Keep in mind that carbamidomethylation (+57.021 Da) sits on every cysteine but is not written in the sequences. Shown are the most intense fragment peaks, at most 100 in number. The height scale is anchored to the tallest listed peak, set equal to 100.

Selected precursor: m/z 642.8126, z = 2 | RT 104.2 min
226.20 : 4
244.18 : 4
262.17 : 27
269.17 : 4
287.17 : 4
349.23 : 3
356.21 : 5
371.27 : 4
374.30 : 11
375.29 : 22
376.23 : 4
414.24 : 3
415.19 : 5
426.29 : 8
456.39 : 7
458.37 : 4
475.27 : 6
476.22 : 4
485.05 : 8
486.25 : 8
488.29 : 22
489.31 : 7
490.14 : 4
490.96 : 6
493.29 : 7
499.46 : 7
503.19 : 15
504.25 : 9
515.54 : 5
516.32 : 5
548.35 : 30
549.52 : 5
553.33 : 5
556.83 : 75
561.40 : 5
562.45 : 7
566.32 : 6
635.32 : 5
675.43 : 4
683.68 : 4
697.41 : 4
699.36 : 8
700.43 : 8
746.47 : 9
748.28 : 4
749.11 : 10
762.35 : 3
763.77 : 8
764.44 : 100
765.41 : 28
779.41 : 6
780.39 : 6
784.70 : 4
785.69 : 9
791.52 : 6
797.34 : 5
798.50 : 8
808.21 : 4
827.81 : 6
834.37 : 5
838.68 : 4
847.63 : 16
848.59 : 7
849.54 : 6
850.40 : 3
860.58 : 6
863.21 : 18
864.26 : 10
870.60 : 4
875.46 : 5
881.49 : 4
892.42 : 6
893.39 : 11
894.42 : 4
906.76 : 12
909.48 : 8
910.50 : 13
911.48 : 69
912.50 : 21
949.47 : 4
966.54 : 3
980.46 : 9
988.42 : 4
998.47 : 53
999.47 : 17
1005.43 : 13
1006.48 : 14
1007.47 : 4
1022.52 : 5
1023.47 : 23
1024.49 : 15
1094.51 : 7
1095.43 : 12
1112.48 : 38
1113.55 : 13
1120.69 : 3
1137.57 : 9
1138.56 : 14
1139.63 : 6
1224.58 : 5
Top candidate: ATNSFEM[Oxidation]LLDK - likely, 70%; ATNSFEM[Oxidation]ILDK - long shot, 30%
These differ only by I and L, which have the same mass.
Measured neutral mass: 1283.611 Da
Fragment annotation, taking the likeliest candidate:
mz,ion
244.18,y2-H2O+
262.17,y2+
269.17,b3-H2O+
287.17,b3+
356.21,b4-H2O+
374.30,b4+
375.29,y3+
376.23,y3+ 13C
488.29,y4+
489.31,y4+ 13C
493.29,a5+
503.19,b5-H2O+
556.83,y9++
635.32,y5+
746.47,y6-H2O+
764.44,y6+
765.41,y6+ 13C
779.41,b7-H2O+
797.34,b7+
892.42,b8-H2O+
893.39,b8-NH3+
910.50,b8+
911.48,y7+
912.50,y7+ 13C
980.46,y8-H2O+
998.47,y8+
999.47,y8+ 13C
1005.43,b9-H2O+
1006.48,b9-NH3+
1007.47,b9-NH3+ 13C
1023.47,b9+
1024.49,b9+ 13C
1094.51,y9-H2O+
1112.48,y9+
1113.55,y9+ 13C
1138.56,b10+
1139.63,b10+ 13C

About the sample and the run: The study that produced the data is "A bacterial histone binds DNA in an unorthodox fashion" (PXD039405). Enzyme: trypsin. Fragment ions were generated by CID. Expect fragment mass errors of up to 0.5 m/z.